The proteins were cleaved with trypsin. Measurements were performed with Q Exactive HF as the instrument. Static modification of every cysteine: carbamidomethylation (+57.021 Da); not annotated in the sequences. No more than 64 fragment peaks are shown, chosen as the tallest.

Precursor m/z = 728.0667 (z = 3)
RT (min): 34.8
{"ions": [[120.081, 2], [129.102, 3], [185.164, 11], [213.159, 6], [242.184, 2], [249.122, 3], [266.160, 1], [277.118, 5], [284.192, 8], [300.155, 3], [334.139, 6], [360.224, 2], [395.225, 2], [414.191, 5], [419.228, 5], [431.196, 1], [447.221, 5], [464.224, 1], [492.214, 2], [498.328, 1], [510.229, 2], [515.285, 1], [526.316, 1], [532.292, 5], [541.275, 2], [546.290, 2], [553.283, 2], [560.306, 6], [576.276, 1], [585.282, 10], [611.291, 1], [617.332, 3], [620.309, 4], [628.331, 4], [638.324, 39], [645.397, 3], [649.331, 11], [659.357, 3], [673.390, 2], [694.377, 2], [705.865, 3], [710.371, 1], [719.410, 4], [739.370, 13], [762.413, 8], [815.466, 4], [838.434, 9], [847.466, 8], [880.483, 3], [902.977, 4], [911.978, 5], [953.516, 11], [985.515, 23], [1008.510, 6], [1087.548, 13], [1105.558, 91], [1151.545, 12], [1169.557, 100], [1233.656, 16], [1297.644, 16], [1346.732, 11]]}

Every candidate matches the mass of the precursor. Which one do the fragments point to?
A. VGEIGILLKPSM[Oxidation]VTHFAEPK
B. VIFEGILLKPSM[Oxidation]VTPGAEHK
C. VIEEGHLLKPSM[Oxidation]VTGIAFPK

B. Count of matched b and y ions: 0 for A, 16 for B and 2 for C.

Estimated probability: 99%
Identified fragments:
120.081 immonium F
129.102 y1-H2O
185.164 a2
213.159 b2
242.184 internal LK
249.122 internal FE-CO
266.160 y2-H2O
277.118 internal FE
300.155 internal EGI
334.139 internal FEG
360.224 b3
431.196 internal PSM[Oxidation]V
447.221 internal IFEG
492.214 internal PGAEH
541.275 y5
546.290 b5
553.283 y11-CH4SO++
576.276 y11-H2O++
585.282 y11++
617.332 y12-CH4SO++
620.309 y6-H2O
638.324 y6
649.331 y12++
705.865 y13++
739.370 y7
762.413 y14++
815.466 y16-CH4SO++
838.434 y8
847.466 y16++
902.977 y17-H2O++
911.978 y17++
953.516 y18-CH4SO++
985.515 y18++
1008.510 y10-CH4SO
1105.558 y11-CH4SO
1151.545 y11-H2O
1169.557 y11
1233.656 y12-CH4SO
1297.644 y12
1346.732 y13-CH4SO